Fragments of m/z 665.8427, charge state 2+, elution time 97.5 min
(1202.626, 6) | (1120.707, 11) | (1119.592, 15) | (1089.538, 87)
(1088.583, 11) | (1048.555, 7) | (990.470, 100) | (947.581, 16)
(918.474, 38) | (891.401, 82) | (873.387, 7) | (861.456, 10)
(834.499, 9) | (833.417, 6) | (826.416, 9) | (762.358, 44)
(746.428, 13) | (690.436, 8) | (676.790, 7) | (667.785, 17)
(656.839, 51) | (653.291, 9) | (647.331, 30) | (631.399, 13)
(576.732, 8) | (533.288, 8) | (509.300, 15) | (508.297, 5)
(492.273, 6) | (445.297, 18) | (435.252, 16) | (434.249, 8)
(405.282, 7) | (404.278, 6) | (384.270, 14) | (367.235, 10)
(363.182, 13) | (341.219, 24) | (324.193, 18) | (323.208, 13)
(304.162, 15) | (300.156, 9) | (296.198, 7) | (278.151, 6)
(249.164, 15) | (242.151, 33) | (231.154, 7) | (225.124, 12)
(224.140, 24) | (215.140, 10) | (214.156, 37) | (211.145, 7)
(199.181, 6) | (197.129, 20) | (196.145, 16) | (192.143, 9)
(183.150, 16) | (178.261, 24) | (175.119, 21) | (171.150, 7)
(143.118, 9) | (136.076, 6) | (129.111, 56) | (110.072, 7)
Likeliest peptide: QLVVEDNGIGMR (0.99)
Mods: none; Chemical formula: C55H95N17O19S; Theoretical neutral mass: 1329.6711 Da; Precursor mass error: -0.2 ppm; Matched intensity: 52%; Bond coverage: 9 of 11; Species: Rhizobium etli
Fragment ions:
(1202.626, 6) y11 | (1120.707, 11) ? | (1119.592, 15) ? | (1089.538, 87) y10
(1088.583, 11) ? | (1048.555, 7) ? | (990.470, 100) y9 | (947.581, 16) ?
(918.474, 38) ? | (891.401, 82) y8 | (873.387, 7) y8-H2O | (861.456, 10) ?
(834.499, 9) ? | (833.417, 6) ? | (826.416, 9) ? | (762.358, 44) y7
(746.428, 13) ? | (690.436, 8) ? | (676.790, 7) ? | (667.785, 17) ?
(656.839, 51) p-H2O²⁺ | (653.291, 9) ? | (647.331, 30) y6 | (631.399, 13) ?
(576.732, 8) ? | (533.288, 8) y5 | (509.300, 15) ? | (508.297, 5) ?
(492.273, 6) ? | (445.297, 18) ? | (435.252, 16) ? | (434.249, 8) ?
(405.282, 7) ? | (404.278, 6) ? | (384.270, 14) ? | (367.235, 10) ?
(363.182, 13) y3 | (341.219, 24) b3 | (324.193, 18) b3-NH3 | (323.208, 13) b3-H2O
(304.162, 15) ? | (300.156, 9) ? | (296.198, 7) ? | (278.151, 6) ?
(249.164, 15) ? | (242.151, 33) b2 | (231.154, 7) ? | (225.124, 12) b2-NH3
(224.140, 24) b2-H2O | (215.140, 10) ? | (214.156, 37) a2 | (211.145, 7) ?
(199.181, 6) ? | (197.129, 20) ? | (196.145, 16) ? | (192.143, 9) ?
(183.150, 16) ? | (178.261, 24) ? | (175.119, 21) y1 | (171.150, 7) ?
(143.118, 9) ? | (136.076, 6) ? | (129.111, 56) ? | (110.072, 7) ?

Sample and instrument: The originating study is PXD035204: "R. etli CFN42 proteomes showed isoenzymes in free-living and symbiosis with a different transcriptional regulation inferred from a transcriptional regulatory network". This sample is of Rhizobium etli CFN 42 origin. Conditions of this sample: strain: CFN42; material: free-living cells; setting: free-living culture; time: 6 h growth; medium: minimal medium with ammonium chloride and succinate. Digestion enzyme: trypsin. Spectra were acquired by HCD fragmentation; the instrument was LTQ.